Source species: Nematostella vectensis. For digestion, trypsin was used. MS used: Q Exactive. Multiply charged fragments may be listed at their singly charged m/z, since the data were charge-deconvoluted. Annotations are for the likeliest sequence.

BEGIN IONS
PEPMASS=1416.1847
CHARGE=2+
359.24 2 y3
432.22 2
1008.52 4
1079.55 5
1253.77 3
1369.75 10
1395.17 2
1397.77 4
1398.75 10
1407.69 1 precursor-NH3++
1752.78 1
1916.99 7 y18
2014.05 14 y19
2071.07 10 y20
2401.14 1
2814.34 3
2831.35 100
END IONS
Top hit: ADESVC[Carbamidomethyl]VGPPPTGASYLNMNAILDAIR
Probability correct: 0.60